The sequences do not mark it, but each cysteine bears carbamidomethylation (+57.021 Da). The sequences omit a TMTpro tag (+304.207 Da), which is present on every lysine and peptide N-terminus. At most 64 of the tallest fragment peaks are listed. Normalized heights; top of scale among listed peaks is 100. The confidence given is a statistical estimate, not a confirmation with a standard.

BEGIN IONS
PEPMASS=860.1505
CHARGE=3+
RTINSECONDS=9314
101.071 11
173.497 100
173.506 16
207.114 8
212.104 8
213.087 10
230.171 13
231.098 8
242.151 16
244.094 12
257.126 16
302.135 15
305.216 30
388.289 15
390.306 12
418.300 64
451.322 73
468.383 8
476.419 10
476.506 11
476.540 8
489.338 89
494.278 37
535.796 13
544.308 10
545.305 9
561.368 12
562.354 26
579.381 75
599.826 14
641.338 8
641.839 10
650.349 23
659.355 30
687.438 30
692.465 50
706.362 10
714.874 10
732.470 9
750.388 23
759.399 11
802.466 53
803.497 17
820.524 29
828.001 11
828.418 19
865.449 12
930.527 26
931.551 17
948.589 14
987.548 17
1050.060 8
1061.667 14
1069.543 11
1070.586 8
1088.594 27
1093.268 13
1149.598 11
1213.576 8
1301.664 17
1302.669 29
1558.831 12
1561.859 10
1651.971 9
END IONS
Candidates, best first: {"IAPTDQGTQTEALQQLQK": "99%"}
PTMs: only the fixed ones | Chemical formula: C99[13C]14H190N26[15N]4O37 | Calculated monoisotopic mass: 2577.4259 Da | Bonds covered: 13 of 17 | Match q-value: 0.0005 | Source protein: 55 kDa erythrocyte membrane protein (Mpp1, P70290) | Residues: 400-417 | Species: Mus musculus | Specificity: one end was not made by the enzyme | Order not shown by the fragments: P3-T4, Q9-A12
Fragment assignments: 451.322 is y1 | 579.381 is y2 | 692.465 is y3 | 820.524 is y4 | 948.589 is y5 | 1061.667 is y6 | 418.300 is b1 | 489.338 is b2 | 687.438 is b4 | 802.466 is b5 | 930.527 is b6 | 987.548 is b7 | 1088.594 is b8 | 561.368 is y2-H2O | 562.354 is y2-NH3 | 803.497 is y4-NH3 | 931.551 is y5-NH3 | 1070.586 is b8-H2O | 390.306 is a1 | 213.087 is TE-H2O internal | 231.098 is TE internal | 242.151 is LQ internal | 244.094 is DQ internal | 257.126 is QQ internal | 302.135 is TEA internal | 101.071 is Imm-Q | 305.216 is intact tag

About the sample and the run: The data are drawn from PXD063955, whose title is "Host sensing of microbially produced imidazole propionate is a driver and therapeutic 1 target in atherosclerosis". The sample material stems from Mus musculus. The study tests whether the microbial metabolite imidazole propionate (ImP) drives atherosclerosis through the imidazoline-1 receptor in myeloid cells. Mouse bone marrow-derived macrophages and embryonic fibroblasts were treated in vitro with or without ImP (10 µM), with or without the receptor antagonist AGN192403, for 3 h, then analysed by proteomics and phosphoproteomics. The sample was digested using trypsin. Instrument: Orbitrap Fusion, HCD.